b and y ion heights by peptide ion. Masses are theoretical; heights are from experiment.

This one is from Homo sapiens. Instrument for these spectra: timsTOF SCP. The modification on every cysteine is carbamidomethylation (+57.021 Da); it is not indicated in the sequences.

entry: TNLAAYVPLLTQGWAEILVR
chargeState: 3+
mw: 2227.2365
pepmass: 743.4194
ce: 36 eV
ms2:
  216.098: 0.53  # b2
  274.187: 0.99  # y2
  387.271: 0.70  # y3
  629.398: 0.73  # y5
  700.435: 0.32  # y6
  733.388: 0.41  # b7
  748.435: 1.00  # y13^2
  943.525: 0.59  # b9
  943.536: 0.55  # y8
  1071.595: 0.91  # y9

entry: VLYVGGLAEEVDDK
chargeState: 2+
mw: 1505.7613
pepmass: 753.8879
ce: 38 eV
ms2:
  262.140: 0.79  # y2
  376.223: 0.96  # b3
  475.292: 0.78  # b4
  476.235: 0.50  # y4
  532.313: 0.76  # b5
  589.334: 0.27  # b6
  605.278: 0.43  # y5
  734.320: 0.06  # y6
  805.357: 1.00  # y7
  902.498: 0.54  # b9
  918.441: 0.06  # y8
  975.463: 0.21  # y9
  1032.484: 0.60  # y10
  1131.553: 0.45  # y11
  1360.663: 0.06  # b13

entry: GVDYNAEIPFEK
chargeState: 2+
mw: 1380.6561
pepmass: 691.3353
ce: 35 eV
ms2:
  272.124: 0.33  # b3
  276.155: 0.17  # y2
  423.224: 0.11  # y3
  435.187: 0.10  # b4
  520.277: 1.00  # y4
  549.230: 0.08  # b5
  620.267: 0.10  # b6
  633.361: 0.26  # y5
  749.310: 0.15  # b7
  762.403: 0.22  # y6
  833.440: 0.30  # y7
  862.394: 0.07  # b8
  947.483: 0.17  # y8
  1110.547: 0.15  # y9
  1225.573: 0.12  # y10

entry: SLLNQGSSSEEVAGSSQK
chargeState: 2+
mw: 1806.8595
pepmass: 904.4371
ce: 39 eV
ms2:
  506.257: 1.00  # y5
  556.309: 0.91  # b5
  577.294: 0.44  # y6
  676.362: 0.54  # y7
  700.362: 0.19  # b7
  787.394: 0.55  # b8
  805.405: 0.67  # y8
  1003.469: 0.25  # b10
  1108.512: 0.93  # y11
  1132.512: 0.11  # b11
  1252.565: 0.78  # y13
  1302.617: 0.53  # b13

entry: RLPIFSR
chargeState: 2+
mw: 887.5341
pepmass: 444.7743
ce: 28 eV
ms2:
  270.192: 0.26  # b2
  409.219: 0.61  # y3
  480.329: 0.43  # b4
  522.303: 0.31  # y4
  619.356: 1.00  # y5
  627.398: 0.39  # b5
  714.430: 0.38  # b6
  732.440: 0.40  # y6

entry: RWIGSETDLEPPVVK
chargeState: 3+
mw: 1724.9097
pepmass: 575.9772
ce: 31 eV
ms2:
  246.181: 0.26  # y2
  270.181: 0.22  # y5^2
  343.188: 0.16  # b2
  345.250: 0.12  # y3
  365.188: 0.02  # b6^2
  442.302: 0.19  # y4
  456.272: 0.16  # b3
  473.225: 0.28  # b8^2
  513.293: 0.18  # b4
  539.355: 1.00  # y5
  600.325: 0.19  # b5
  668.398: 0.11  # y6
  729.368: 0.26  # b6
  781.482: 0.25  # y7
  785.412: 0.18  # y14^2
  830.416: 0.06  # b7
  896.509: 0.14  # y8
  945.442: 0.30  # b8
  997.556: 0.21  # y9
  1058.526: 0.12  # b9
  1187.569: 0.14  # b10

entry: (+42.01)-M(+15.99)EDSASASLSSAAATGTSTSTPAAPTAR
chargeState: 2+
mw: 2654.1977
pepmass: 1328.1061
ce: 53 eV
ms2:
  434.123: 0.52  # b3
  444.257: 0.97  # y4
  515.294: 0.70  # y5
  521.155: 0.64  # b4
  592.192: 0.52  # b5
  679.224: 0.37  # b6
  683.383: 1.00  # y7
  750.261: 0.31  # b7
  784.431: 0.63  # y8
  837.293: 0.47  # b8
  871.463: 0.36  # y9
  950.377: 0.32  # b9
  972.511: 0.24  # y10
  1037.409: 0.39  # b10
  1059.543: 0.32  # y11
  1160.591: 0.41  # y12
  1195.478: 0.28  # b12
  1217.612: 0.30  # y13
  1266.515: 0.44  # b13
  1318.660: 0.39  # y14
  1337.553: 0.12  # b14
  1389.697: 0.06  # y15
  1460.734: 0.52  # y16
  1531.771: 0.22  # y17
  1618.803: 0.47  # y18

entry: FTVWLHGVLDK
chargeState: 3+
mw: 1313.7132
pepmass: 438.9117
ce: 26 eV
ms2:
  334.690: 0.63  # y6^2
  375.224: 0.88  # y3
  531.314: 0.98  # y5
  533.806: 1.00  # y9^2
  584.330: 0.59  # y10^2
  668.373: 0.73  # y6
  781.457: 0.53  # y7
  967.536: 0.57  # y8

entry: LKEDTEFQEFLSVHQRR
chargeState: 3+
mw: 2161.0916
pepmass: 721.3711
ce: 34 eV
ms2:
  486.256: 0.52  # b4
  587.304: 0.40  # b5
  695.406: 0.06  # y5
  723.884: 1.00  # y11^2
  788.405: 0.67  # y12^2
  838.929: 0.90  # y13^2
  960.964: 0.66  # y15^2
  1025.011: 0.65  # y16^2

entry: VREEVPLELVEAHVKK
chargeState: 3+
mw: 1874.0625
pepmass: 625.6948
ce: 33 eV
ms2:
  275.208: 0.94  # y2
  355.695: 1.00  # b6^2
  374.276: 0.61  # y3
  405.745: 0.89  # y7^2
  412.237: 1.00  # b7^2
  462.287: 0.64  # y8^2
  476.759: 0.90  # b8^2
  514.262: 0.60  # b4
  526.809: 0.77  # y9^2
  533.301: 0.79  # b9^2
  582.372: 0.64  # y5
  613.330: 0.74  # b5
  711.415: 0.69  # y6
  751.404: 0.72  # b13^2
  810.483: 0.23  # y7
  823.467: 0.66  # b7
  923.567: 0.74  # y8
  952.510: 0.43  # b8
  1052.610: 0.18  # y9
  1165.694: 0.38  # y10

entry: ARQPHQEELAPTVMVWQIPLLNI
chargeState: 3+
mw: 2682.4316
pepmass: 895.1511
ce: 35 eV
ms2:
  569.366: 0.43  # y5
  679.844: 0.40  # b12^2
  810.508: 0.28  # y7
  844.433: 1.00  # b15^2
  937.473: 0.63  # b16^2
  1001.502: 0.82  # b17^2
  1058.044: 0.69  # b18^2

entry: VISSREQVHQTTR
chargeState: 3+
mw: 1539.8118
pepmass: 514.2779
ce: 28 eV
ms2:
  321.670: 0.46  # y5^2
  371.204: 0.56  # y6^2
  377.214: 0.40  # y3
  505.273: 0.43  # y4
  621.321: 0.41  # y10^2
  642.332: 0.40  # y5
  664.837: 1.00  # y11^2
  721.379: 0.55  # y12^2
  800.426: 0.23  # b7

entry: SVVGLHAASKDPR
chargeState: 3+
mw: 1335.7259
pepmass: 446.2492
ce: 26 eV
ms2:
  272.172: 0.88  # y2
  343.198: 0.76  # b4
  441.233: 0.61  # y8^2
  526.286: 1.00  # y10^2
  575.820: 0.86  # y11^2
  602.326: 0.35  # y5
  673.363: 0.38  # y6
  744.400: 0.61  # y7
  881.459: 0.78  # y8
  950.542: 0.37  # b10

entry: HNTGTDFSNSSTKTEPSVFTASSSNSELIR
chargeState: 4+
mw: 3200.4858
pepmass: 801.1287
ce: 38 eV
ms2:
  409.722: 1.00  # y7^2
  531.218: 0.81  # b10^2
  731.405: 0.38  # y6
  749.381: 0.74  # y14^2
  773.321: 0.72  # b7
  818.437: 0.42  # y7
  860.353: 0.63  # b8
  896.393: 0.62  # b17^2
  905.469: 0.25  # y8
  945.927: 0.93  # b18^2
  992.501: 0.91  # y9
  1063.538: 0.23  # y10